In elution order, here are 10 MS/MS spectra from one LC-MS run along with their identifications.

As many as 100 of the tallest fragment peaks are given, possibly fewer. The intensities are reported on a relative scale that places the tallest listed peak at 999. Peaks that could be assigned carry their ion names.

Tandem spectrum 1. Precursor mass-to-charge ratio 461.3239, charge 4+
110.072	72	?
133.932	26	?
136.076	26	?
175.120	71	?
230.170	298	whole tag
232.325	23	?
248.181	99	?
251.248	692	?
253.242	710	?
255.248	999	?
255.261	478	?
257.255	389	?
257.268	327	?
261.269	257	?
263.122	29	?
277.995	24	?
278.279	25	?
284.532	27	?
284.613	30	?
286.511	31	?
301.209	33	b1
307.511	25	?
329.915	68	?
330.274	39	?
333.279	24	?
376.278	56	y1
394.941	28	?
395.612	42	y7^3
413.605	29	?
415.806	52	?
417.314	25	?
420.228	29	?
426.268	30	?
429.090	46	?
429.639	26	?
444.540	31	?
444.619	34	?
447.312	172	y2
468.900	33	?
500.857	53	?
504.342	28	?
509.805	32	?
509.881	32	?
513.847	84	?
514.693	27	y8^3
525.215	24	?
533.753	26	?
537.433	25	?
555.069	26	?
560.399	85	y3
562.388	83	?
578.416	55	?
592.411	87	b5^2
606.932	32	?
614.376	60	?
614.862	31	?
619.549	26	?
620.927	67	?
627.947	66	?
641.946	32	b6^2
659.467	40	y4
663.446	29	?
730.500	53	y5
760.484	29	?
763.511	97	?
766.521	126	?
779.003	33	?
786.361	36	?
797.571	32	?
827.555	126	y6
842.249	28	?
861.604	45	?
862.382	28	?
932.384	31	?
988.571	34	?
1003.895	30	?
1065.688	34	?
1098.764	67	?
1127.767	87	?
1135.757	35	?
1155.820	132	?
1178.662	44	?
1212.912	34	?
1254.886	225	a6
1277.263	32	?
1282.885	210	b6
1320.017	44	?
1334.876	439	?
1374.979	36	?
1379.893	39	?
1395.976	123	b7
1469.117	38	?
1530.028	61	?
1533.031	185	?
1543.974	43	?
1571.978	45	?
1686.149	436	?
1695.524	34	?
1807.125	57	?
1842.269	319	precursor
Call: (+229.16)-AK(+229.16)K(+229.16)PAVIAK(+229.16)
Estimated probability: 90%
Alternative assignments: none
Modified residues: a TMT 6/10/11-plex tag on the N-terminus, a TMT 6/10/11-plex tag on K2, a TMT 6/10/11-plex tag on K3 and a TMT 6/10/11-plex tag on K9 | Share of listed intensity explained: 19%

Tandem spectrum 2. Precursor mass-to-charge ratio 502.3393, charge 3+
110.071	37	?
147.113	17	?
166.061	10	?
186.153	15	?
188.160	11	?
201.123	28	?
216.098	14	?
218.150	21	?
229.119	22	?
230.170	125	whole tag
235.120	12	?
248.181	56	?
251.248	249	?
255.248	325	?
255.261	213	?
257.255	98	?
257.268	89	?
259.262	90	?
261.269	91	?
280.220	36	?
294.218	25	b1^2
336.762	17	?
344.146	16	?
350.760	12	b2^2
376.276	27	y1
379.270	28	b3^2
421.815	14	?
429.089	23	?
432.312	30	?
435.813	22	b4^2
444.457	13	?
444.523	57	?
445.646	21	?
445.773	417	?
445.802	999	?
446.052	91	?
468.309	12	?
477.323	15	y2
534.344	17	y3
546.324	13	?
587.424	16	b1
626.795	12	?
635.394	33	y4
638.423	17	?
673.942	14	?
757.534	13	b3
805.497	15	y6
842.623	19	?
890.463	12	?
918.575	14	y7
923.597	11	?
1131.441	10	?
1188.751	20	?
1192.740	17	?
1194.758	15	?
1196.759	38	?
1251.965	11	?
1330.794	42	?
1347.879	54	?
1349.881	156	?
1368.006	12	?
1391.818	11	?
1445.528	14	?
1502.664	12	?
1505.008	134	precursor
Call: (+229.16)-K(+229.16)LGLTGTK(+229.16)
Estimated probability: 90%
Alternative assignments: none
Modified residues: a TMT 6/10/11-plex tag on the N-terminus, a TMT 6/10/11-plex tag on K1 and a TMT 6/10/11-plex tag on K8 | Share of listed intensity explained: 12%

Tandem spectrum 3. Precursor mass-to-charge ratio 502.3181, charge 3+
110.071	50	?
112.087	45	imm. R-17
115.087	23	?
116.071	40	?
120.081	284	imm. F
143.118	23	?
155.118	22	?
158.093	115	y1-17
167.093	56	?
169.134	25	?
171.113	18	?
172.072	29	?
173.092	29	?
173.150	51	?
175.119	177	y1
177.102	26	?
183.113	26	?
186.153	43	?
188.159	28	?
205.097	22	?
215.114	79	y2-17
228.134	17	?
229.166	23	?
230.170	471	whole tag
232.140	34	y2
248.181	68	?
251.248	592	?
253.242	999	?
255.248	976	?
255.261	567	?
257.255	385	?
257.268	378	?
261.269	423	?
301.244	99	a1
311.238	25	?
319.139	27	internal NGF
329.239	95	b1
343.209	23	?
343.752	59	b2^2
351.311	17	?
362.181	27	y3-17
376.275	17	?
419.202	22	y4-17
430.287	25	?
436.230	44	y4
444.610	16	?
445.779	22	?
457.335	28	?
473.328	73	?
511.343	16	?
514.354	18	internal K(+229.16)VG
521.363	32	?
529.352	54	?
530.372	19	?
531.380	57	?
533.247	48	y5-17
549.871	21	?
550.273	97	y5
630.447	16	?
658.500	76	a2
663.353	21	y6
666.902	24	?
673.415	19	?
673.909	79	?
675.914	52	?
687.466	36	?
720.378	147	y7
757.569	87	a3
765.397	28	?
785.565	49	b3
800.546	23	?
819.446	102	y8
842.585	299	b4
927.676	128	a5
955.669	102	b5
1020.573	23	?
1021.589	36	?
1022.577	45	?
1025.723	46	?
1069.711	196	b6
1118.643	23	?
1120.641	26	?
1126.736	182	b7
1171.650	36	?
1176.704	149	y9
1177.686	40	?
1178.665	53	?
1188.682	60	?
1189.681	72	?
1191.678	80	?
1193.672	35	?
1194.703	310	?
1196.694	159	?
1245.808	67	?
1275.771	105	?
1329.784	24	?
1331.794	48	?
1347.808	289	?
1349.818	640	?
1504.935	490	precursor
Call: (+229.16)-VK(+229.16)VGINGFGR
Estimated probability: 99%
Alternative assignments: none
Modified residues: a TMT 6/10/11-plex tag on the N-terminus and a TMT 6/10/11-plex tag on K2 | Share of listed intensity explained: 32%

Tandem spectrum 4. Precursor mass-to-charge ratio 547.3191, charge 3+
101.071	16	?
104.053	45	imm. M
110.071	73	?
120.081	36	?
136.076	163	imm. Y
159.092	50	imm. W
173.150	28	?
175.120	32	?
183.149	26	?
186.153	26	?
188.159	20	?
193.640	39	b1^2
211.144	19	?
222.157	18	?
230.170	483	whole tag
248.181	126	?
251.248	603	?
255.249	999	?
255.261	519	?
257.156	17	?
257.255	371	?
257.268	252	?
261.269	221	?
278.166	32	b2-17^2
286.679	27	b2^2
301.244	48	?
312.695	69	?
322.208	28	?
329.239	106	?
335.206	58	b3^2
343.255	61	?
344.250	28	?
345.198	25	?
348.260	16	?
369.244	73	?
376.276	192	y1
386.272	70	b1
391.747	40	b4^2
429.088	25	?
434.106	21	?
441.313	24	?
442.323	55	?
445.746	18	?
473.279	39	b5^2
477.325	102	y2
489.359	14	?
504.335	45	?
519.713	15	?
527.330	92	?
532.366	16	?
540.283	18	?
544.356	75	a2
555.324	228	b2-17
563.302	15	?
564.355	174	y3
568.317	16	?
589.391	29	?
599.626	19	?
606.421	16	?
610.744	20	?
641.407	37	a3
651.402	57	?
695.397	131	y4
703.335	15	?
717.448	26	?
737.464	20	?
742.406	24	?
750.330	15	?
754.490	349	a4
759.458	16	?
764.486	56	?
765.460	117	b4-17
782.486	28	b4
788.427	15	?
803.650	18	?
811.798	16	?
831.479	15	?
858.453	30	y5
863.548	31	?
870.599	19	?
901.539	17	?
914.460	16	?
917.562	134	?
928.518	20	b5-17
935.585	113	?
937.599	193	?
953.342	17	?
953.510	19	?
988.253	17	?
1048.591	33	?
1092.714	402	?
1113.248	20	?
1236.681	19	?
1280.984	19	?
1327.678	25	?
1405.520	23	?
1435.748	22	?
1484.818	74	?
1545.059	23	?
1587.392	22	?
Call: (+229.16)-RWPLYMSTK(+229.16)
Estimated probability: 99%
Alternative assignments: none
Modified residues: a TMT 6/10/11-plex tag on the N-terminus and a TMT 6/10/11-plex tag on K9 | Share of listed intensity explained: 30%

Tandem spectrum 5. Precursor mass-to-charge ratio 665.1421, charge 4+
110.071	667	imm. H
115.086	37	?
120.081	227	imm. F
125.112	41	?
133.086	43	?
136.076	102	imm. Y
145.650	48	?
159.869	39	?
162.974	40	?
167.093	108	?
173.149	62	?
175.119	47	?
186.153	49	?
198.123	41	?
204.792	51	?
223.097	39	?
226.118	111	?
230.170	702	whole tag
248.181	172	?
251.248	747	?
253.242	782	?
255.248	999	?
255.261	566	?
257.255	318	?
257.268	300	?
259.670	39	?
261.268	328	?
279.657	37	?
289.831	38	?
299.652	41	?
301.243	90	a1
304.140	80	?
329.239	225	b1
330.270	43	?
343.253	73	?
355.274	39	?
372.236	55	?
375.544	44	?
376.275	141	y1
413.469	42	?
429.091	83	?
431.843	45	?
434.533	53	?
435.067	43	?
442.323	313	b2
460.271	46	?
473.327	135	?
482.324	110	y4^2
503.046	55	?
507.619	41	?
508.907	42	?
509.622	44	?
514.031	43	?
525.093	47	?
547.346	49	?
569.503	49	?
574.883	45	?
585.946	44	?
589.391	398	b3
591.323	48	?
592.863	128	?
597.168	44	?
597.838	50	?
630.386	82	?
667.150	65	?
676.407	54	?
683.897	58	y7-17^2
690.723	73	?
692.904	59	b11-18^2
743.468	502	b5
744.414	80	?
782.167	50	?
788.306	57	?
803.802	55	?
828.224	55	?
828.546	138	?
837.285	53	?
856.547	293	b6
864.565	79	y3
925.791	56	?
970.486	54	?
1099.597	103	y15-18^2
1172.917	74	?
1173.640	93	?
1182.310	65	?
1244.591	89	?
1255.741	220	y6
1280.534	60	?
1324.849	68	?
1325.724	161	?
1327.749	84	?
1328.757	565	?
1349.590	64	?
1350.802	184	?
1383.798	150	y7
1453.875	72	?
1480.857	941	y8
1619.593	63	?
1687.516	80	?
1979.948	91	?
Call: (+229.16)-VIFPGLPSHPQYEVMK(+229.16)K(+229.16)
Estimated probability: 99%
Alternative assignments: none
Modified residues: a TMT 6/10/11-plex tag on the N-terminus, a TMT 6/10/11-plex tag on K16 and a TMT 6/10/11-plex tag on K17 | Share of listed intensity explained: 37%

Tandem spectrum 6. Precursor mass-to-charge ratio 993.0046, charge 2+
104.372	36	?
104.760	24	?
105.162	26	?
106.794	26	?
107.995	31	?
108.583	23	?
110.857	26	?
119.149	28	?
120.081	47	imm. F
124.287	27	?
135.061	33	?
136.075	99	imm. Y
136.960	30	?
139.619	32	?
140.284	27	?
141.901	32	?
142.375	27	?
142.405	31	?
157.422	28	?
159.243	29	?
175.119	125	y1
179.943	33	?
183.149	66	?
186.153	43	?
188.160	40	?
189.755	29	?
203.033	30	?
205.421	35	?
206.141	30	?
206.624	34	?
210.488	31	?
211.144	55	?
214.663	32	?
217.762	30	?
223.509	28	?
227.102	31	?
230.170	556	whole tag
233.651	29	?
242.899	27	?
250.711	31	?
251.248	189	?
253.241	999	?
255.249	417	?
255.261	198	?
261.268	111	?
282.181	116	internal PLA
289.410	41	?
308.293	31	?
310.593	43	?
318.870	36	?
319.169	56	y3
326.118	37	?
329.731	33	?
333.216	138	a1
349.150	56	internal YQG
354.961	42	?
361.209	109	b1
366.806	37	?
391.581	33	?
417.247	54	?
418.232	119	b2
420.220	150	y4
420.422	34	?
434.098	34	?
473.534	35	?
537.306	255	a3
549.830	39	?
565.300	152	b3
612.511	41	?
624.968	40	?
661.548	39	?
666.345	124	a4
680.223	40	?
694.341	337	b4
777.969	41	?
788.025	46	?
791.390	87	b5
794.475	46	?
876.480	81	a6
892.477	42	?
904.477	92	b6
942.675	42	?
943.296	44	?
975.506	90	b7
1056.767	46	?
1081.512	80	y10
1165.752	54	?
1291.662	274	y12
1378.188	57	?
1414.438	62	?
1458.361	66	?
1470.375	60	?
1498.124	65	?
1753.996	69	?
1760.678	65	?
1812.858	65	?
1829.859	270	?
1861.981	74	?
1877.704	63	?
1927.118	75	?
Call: (+229.16)-MGFEPLAYQGLETGSR
Estimated probability: 99%
Alternative assignments: none
Modified residues: a TMT 6/10/11-plex tag on the N-terminus | Share of listed intensity explained: 38%

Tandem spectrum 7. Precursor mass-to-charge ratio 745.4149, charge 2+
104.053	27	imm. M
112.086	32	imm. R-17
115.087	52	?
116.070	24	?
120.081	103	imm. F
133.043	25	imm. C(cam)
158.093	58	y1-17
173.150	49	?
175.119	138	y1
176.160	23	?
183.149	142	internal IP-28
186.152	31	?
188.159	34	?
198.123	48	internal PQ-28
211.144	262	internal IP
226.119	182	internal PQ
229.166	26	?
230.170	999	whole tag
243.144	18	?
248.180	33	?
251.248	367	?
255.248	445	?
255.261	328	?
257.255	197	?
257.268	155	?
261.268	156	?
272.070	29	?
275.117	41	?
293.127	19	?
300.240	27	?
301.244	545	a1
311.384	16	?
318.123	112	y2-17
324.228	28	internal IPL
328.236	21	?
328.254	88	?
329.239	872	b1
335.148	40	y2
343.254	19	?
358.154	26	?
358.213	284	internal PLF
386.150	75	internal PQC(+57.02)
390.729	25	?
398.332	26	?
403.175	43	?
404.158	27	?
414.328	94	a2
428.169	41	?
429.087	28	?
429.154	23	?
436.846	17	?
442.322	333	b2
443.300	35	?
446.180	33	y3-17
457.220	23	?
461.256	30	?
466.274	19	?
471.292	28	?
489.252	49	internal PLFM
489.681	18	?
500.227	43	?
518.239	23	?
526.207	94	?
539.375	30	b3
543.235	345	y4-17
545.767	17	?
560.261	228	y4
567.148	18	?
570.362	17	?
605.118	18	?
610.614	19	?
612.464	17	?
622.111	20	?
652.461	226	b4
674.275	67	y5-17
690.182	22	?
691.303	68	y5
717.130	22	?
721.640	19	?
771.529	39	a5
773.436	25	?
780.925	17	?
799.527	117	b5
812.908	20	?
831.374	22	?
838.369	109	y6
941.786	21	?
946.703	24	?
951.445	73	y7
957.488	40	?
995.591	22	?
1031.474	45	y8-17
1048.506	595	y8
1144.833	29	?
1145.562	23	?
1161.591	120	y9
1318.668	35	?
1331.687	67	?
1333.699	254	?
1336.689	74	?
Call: (+229.16)-VIPLFMPQC(+57.02)R
Estimated probability: 99%
Alternative assignments: none
Modified residues: a TMT 6/10/11-plex tag on the N-terminus and carbamidomethylation on C9 | Share of listed intensity explained: 64%

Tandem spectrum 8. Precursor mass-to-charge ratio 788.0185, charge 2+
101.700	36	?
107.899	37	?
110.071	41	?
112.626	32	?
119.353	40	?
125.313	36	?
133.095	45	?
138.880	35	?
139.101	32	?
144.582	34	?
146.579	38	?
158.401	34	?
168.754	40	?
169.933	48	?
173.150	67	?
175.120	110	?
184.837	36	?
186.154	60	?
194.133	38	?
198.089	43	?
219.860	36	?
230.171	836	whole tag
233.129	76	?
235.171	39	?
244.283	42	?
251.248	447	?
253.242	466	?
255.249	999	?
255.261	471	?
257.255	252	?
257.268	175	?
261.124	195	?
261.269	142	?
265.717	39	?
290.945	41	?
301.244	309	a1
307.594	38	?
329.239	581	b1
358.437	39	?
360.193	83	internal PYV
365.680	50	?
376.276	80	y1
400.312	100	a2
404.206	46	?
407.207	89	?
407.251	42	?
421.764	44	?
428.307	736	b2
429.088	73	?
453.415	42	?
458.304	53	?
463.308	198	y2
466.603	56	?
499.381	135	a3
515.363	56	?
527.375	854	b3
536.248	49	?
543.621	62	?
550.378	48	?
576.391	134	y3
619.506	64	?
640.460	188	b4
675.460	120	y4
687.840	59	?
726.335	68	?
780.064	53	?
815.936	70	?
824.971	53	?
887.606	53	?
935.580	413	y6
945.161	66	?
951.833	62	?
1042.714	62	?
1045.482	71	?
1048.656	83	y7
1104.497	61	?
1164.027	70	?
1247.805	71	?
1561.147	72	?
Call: (+229.16)-VVVIPYVLSK(+229.16)
Estimated probability: 99%
Alternative assignments: none
Modified residues: a TMT 6/10/11-plex tag on the N-terminus and a TMT 6/10/11-plex tag on K10 | Share of listed intensity explained: 45%

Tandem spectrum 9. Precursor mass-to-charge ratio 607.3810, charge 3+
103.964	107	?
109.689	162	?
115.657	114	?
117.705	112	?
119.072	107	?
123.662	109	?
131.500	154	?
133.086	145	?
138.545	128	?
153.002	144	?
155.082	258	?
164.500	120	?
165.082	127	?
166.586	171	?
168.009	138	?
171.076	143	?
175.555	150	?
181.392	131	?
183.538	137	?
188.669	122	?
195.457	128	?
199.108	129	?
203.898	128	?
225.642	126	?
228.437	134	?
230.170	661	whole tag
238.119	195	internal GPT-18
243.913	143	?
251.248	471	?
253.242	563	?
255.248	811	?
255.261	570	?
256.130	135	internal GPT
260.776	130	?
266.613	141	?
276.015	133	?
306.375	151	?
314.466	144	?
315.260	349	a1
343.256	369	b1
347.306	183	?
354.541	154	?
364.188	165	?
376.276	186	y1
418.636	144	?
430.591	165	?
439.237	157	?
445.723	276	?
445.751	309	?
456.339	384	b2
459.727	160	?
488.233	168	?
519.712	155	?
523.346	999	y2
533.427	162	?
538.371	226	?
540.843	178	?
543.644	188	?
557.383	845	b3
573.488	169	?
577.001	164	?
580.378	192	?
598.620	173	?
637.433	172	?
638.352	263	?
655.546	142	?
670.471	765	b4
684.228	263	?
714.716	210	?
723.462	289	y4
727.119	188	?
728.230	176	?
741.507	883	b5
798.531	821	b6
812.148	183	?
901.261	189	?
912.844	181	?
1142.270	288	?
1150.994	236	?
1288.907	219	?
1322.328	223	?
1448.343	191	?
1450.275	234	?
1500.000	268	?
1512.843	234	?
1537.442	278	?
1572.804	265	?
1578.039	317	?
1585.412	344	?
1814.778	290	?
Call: (+229.16)-IITLAGPTTSIFK(+229.16)
Estimated probability: 99%
Alternative assignments: none
Modified residues: a TMT 6/10/11-plex tag on the N-terminus and a TMT 6/10/11-plex tag on K13 | Share of listed intensity explained: 31%

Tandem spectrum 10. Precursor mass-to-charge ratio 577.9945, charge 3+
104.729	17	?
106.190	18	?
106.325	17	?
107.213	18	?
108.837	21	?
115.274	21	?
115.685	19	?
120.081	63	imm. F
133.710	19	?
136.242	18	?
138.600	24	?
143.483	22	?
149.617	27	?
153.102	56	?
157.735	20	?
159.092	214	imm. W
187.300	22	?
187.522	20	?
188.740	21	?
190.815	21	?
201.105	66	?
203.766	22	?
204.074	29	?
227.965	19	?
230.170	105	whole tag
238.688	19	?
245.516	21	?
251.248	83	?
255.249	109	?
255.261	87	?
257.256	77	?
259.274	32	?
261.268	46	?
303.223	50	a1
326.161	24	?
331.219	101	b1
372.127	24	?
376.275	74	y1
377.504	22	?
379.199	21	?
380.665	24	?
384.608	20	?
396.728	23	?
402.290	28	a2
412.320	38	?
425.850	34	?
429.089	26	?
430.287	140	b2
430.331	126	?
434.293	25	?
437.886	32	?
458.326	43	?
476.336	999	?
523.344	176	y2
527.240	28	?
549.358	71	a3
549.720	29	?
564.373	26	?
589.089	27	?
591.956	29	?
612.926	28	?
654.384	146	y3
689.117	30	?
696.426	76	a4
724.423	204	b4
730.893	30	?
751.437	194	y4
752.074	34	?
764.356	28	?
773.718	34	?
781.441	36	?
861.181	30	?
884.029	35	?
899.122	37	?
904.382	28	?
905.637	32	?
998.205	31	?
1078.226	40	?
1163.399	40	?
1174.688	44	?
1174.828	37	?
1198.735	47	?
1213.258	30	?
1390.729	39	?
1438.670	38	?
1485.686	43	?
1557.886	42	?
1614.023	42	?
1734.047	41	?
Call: (+229.16)-TVFFWAPMFK(+229.16)
Estimated probability: 99%
Alternative assignments: none
Modified residues: a TMT 6/10/11-plex tag on the N-terminus and a TMT 6/10/11-plex tag on K10 | Share of listed intensity explained: 32%

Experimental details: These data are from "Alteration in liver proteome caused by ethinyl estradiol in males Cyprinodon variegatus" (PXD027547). The sample was obtained from Cyprinodon variegatus. Peptides were produced with trypsin as the protease. Data were collected on LTQ Orbitrap Elite.